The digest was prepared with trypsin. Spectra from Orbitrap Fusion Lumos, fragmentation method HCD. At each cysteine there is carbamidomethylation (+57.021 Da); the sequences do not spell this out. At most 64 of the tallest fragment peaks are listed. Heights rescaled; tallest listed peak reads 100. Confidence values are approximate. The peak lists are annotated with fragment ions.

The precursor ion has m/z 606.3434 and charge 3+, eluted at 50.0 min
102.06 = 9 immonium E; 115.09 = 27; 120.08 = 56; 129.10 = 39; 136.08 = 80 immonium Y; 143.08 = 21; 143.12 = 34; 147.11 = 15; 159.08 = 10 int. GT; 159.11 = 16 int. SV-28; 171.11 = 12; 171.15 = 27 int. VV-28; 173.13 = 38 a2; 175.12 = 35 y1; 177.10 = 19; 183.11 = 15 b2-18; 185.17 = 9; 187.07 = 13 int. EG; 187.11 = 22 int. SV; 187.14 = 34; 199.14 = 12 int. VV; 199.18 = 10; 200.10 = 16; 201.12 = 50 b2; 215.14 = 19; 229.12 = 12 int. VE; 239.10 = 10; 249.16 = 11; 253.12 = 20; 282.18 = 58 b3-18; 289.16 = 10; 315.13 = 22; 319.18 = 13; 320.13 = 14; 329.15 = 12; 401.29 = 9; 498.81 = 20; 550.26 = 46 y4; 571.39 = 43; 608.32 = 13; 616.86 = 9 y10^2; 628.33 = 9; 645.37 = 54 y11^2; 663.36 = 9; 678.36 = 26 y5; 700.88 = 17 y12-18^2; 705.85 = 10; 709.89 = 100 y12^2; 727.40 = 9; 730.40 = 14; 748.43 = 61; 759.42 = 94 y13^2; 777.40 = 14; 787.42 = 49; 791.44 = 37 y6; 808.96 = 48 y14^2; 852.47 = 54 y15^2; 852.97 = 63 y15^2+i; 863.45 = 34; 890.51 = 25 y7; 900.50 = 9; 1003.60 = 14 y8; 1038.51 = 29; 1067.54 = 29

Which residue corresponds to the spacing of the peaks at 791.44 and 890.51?
The gap amounts to 99.07; the matching residue is valine (V) at residue mass 99.07.

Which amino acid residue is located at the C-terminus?
Arginine [R].

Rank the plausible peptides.
ISVVEGTQLVIKPYDR (prob. 99%)

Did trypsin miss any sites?
Zero missed sites.

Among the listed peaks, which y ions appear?
y1, y4, y5, y6, y7, y8, y10, y11, y12, y13, y14 and y15.